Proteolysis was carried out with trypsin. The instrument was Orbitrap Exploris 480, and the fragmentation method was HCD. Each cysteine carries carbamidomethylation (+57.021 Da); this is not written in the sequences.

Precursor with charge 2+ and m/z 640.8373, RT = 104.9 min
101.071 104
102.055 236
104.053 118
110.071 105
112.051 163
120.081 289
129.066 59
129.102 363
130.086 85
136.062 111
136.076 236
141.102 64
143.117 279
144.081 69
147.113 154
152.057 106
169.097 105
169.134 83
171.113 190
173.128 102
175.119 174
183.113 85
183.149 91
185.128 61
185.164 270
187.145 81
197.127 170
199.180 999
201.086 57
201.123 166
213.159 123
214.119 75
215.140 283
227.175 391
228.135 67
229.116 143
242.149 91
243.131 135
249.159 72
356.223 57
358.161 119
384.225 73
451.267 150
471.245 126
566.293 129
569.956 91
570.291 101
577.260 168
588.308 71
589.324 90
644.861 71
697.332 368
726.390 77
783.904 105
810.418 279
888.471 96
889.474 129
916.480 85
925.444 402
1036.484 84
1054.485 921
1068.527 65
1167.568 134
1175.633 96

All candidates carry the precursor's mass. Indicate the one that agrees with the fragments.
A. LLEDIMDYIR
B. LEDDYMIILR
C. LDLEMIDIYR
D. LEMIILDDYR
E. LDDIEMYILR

Selected: A, LLEDIMDYIR. b and y ions that find a matching peak: 10 for A, 4 for B, 7 for C, 3 for D and 3 for E.

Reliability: high
Peak assignments: Imm-E at 102.055, Imm-M at 104.053, Imm-Y at 136.076, y1 at 175.119, a2 at 199.180, int. DI-CO at 201.123, b2 at 227.175, int. DI at 229.116, int. LED at 358.161, y3 at 451.267, b4 at 471.245, y4 at 566.293, y5 at 697.332, y6 at 810.418, y7 at 925.444, y8-H2O at 1036.484, y8 at 1054.485, y9 at 1167.568